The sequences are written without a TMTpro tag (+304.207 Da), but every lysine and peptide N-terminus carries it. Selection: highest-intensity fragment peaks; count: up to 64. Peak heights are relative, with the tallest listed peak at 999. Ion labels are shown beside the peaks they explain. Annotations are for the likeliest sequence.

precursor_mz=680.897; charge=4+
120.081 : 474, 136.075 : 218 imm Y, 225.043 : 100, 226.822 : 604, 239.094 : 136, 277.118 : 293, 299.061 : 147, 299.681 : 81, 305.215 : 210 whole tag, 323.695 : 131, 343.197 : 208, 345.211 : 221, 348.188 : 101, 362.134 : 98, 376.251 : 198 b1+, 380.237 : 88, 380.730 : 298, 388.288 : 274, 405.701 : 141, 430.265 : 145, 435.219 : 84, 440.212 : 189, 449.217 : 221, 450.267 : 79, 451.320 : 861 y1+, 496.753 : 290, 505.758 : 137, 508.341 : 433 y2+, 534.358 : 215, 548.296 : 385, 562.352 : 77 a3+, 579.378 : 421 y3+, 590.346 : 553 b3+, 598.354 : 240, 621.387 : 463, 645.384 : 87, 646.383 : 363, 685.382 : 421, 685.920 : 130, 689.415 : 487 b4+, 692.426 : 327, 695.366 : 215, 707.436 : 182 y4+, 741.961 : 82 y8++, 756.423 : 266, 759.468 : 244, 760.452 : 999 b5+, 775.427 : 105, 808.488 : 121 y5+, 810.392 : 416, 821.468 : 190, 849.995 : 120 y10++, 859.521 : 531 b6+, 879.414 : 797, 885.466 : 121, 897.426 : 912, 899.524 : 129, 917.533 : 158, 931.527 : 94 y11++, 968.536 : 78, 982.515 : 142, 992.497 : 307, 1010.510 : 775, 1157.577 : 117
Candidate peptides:
1) AVDVAVYDTIKETQAGK 99%
Mods: only the fixed ones
Monoisotopic mass: 2719.5578 Da
Share of listed intensity explained: 32%
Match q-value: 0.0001
Measured neutral mass: 2719.559 Da
Apparently also in the isolation window: AGDFDSLFEASM[+15.9949]K [z=3] - b3+ 548.296, y2+ 598.354, y3+ 685.382, b4+ 695.366, y4+ 756.423, b5+ 810.392, y5+ 885.466, b6+ 897.426, b7+ 1010.510, b8+ 1157.577

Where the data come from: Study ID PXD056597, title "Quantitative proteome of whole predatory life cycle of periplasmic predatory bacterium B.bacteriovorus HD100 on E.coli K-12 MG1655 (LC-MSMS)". Taxonomy: Bdellovibrio bacteriovorus HD100. Sample conditions: strain: HD100 and K-12 MG1655; material: cell pellet; genotype: wild type; medium: Ca/HEPES buffer. Digestion: trypsin. The data come from Orbitrap Fusion Lumos.